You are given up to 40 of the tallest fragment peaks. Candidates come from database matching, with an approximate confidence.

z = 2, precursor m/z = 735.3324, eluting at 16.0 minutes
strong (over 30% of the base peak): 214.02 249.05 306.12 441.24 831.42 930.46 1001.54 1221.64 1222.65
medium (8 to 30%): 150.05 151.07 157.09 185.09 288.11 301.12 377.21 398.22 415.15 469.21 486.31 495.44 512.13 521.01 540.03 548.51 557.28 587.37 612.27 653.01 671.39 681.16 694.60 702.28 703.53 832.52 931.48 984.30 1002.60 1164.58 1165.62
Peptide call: TM(ox)GYAVEDTANGPK
Chance of being right: 0.99
Modifications: oxidation on M2
Theoretical neutral mass: 1468.6504 Da
Bonds covered: 10 of 13
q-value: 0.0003
Observed mass: 1468.650 Da
Labelled peaks:
y12	1221.64
y10	1001.54
y8	831.42
y9	930.46
y12 isotope	1222.65
b3	306.12
b2	249.05
a4	441.24
y7	702.28
y6	587.37
y10 isotope	1002.60
y9 isotope	931.48
b4	469.21
y4	415.15
y11	1164.58
y8 isotope	832.52
y5	486.31
y11 isotope	1165.62
y3	301.12
y4-NH3	398.22
b3-H2O	288.11
a5	512.13
b9	984.30

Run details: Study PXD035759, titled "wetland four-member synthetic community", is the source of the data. Experimental condition: organism: Ruminiclostridium cellulolyticum + Desulfovibrio vulgaris + Methanospirillum hungatei + Methanosaeta concilii; strain: H10 + Hildenborough + JF-1 + GP6; material: cells (quad-culture cell pellet); medium: modified VM medium with 10 g/L cellulose. The enzyme used for digestion was trypsin. Data were collected with HCD fragmentation on LTQ Orbitrap Elite. Fragment tolerance: 0.5 m/z.